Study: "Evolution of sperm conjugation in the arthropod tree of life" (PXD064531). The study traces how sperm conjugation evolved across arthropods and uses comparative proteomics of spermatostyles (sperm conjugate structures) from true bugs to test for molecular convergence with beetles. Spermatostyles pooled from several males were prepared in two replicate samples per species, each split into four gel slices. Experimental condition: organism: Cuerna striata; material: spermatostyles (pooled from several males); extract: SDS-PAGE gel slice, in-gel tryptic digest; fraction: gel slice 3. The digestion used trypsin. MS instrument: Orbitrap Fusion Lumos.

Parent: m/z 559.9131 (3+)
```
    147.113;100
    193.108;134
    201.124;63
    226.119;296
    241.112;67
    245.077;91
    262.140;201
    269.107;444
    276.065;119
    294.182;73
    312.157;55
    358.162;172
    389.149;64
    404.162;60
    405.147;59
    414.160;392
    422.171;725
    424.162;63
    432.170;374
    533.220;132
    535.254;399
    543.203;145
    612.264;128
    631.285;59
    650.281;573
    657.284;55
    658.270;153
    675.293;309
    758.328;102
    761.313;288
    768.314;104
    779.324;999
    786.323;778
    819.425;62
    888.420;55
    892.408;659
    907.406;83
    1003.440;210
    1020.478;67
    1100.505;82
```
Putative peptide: HMYEPQIEDIC(cam)DK
How sure: confident
Molecular formula: C71H108N18O25S2
Intensity explained: 84%
Bond coverage: 10 of 12
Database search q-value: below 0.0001
Precursor neutral mass: 1676.717 Da
Order not fixed by the main ion series: H1-M2, E4-P5
Assigned peaks: 147.113 -> y1; 226.119 -> internal-PQ; 241.112 -> a2; 245.077 -> internal-ED; 262.140 -> y2; 269.107 -> b2; 276.065 -> internal-C(cam)D; 358.162 -> internal-IED; 389.149 -> internal-DIC(cam); 404.162 -> y3-H2O; 405.147 -> y3-NH3; 414.160 -> b3-H2O; 422.171 -> y3; 432.170 -> b3; 535.254 -> y4; 543.203 -> b4-H2O; 650.281 -> y5; 658.270 -> b5; 758.328 -> a6; 761.313 -> y6-H2O; 768.314 -> b6-H2O; 779.324 -> y6; 786.323 -> b6; 892.408 -> y7; 1003.440 -> y8-NH3